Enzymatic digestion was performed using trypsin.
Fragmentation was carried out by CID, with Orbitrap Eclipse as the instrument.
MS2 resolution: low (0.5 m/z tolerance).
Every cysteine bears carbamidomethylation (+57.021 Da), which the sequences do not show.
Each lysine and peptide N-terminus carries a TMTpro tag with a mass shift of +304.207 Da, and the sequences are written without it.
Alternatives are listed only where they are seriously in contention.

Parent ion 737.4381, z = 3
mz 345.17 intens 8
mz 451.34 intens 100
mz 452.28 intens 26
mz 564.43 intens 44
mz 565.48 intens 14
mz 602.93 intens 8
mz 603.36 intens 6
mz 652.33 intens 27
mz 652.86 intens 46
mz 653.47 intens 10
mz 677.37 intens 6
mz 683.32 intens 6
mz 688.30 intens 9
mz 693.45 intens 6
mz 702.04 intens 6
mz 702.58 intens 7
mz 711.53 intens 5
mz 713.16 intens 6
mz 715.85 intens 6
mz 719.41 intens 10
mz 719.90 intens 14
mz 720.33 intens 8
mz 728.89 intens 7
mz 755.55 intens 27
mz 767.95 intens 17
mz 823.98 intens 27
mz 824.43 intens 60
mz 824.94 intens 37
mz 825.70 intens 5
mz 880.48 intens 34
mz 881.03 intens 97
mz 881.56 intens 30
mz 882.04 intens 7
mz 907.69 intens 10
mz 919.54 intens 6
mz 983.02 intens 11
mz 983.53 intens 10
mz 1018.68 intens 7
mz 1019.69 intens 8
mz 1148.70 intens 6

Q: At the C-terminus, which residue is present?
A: Lysine (K).

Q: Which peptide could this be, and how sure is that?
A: VLLSAMVEGVDDLLK
Confidence: 99%

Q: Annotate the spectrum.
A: 451.34 y1; 824.43 b13 2+; 652.86 b10 2+; 564.43 y2; 880.48 b14 2+; 452.28 y1 iso1; 565.48 y2 iso1; 907.69 y5; 602.93 b9 2+; 1018.68 b7; 677.37 y3; 919.54 b6

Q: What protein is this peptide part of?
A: VOC domain-containing protein (KY5_0386c, A0A291Q1N5), residues 67 to 81.

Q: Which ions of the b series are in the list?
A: b6, b7, b9, b10, b13 and b14.

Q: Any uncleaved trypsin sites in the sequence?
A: Count: 0.